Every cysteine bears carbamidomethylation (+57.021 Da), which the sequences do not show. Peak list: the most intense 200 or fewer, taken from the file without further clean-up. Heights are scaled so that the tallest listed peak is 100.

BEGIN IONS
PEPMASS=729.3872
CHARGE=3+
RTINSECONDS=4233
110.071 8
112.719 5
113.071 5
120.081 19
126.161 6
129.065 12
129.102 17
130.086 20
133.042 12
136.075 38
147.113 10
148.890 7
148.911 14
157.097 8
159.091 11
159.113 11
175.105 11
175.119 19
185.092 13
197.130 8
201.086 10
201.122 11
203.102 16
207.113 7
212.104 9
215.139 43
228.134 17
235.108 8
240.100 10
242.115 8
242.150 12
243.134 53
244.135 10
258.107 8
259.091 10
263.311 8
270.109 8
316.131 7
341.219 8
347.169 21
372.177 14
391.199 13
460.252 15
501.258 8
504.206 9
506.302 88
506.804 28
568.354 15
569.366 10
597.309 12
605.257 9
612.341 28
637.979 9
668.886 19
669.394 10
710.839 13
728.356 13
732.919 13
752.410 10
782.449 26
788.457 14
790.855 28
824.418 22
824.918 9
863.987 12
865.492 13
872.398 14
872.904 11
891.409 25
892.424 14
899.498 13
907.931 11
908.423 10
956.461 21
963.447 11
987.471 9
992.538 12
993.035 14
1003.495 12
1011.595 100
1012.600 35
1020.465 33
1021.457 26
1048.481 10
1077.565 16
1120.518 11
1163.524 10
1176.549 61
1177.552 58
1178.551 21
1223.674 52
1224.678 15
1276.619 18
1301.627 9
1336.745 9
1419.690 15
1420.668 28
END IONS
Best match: TTGEAYVQLPDPGLREQAIK - probable, 90%
Chemical formula: C96H156N26O32
Calculated monoisotopic mass: 2185.1379 Da
Precursor error: +0.9 ppm
Protein match: RNA recognition motif-containing protein (TGME49_236540, S8EZK4)
Location: 93-112
Observed mass: 2185.140 Da
Order taken from the database: G3-E4, P10-D11, P12-I19
Peak labels: y1-H2O = 129.102, y1-NH3 = 130.086, imm. Y = 136.075, y1 = 147.113, a2 = 175.105, b2-H2O = 185.092, b2 = 203.102, int GEA-H2O = 240.100, b3-H2O = 242.115, int GEA = 258.107, int DPG = 270.109, int VQL = 341.219, int YVQ = 391.199, y9++ = 506.302, y9++ isotope = 506.804, b6-H2O = 605.257, y11++ = 612.341, y12++ = 668.886, y12++ isotope = 669.394, y13++ = 732.919, y14++ = 782.449, y15++ = 863.987, y16++ = 899.498, y18++ = 992.538, y18++ isotope = 993.035, y9 = 1011.595, y9 isotope = 1012.600, y11 = 1223.674, y11 isotope = 1224.678, y12 = 1336.745
Probable co-eluting peptide: LEEAYCGSVGVEYMHIGDR, charge 3, m/z 728.99; its peaks: y1 = 175.119, b2 = 243.134, y3 = 347.169, b3 = 372.177, y4 = 460.252, y5 = 597.309, y6 = 728.356, y8 = 1020.465, y10 = 1176.549

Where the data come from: The biological material was derived from Toxoplasma gondii ME49. Experimental condition: strain: ME49; extract: in-gel tryptic digest. The protease used was trypsin. The mass spectrometer used for acquisition was Orbitrap Eclipse.